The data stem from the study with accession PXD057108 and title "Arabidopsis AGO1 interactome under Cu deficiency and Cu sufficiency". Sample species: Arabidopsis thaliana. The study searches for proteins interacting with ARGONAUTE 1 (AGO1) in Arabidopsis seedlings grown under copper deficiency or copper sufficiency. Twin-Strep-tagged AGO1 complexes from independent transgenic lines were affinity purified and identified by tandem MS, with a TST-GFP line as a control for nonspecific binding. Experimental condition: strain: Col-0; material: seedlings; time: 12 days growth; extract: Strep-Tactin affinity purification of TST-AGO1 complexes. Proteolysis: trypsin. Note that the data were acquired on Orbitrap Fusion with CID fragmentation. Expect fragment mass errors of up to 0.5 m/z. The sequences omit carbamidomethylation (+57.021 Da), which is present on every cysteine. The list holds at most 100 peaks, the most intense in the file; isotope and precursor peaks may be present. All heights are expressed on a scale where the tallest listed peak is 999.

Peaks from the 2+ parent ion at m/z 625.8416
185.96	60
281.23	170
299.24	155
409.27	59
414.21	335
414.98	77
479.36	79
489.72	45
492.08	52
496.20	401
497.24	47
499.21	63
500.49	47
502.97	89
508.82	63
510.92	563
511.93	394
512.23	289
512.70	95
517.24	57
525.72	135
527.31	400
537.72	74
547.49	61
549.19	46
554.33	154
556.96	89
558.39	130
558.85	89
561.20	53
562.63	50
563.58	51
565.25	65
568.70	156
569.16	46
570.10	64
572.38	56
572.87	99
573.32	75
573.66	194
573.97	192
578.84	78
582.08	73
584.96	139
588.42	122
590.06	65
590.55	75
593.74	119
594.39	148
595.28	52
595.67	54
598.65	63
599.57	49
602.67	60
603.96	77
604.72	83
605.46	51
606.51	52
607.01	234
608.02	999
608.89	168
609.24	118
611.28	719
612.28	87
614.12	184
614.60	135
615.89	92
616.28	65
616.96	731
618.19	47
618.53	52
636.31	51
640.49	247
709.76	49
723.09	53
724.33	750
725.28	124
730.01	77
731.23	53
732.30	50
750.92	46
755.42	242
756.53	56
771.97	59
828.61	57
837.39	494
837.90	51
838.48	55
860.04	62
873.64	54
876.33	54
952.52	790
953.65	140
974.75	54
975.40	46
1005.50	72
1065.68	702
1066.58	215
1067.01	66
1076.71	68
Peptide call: GKIDLIDSYAR (confident, 99%)
Modifications: none
Elemental formula: C55H91N15O18
Calculated monoisotopic mass: 1249.6667 Da
Mass error: +1.6 ppm
Matched intensity: 46%
Bonds covered: 8 of 10
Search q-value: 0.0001
Order not fixed by the main ion series: G1-K2, A10-R11
Annotation: 409.27 is y3 | 496.20 is y4 | 611.28 is y5 | 724.33 is y6 | 837.39 is y7 | 952.52 is y8 | 1065.68 is y9 | 299.24 is b3 | 414.21 is b4 | 527.31 is b5 | 640.49 is b6 | 755.42 is b7 | 1005.50 is b9 | 281.23 is b3-H2O | 616.96 is p-H2O 2+ | 497.24 is y4 13C | 612.28 is y5 13C | 725.28 is y6 13C | 756.53 is b7 13C | 953.65 is y8 13C | 1066.58 is y9 13C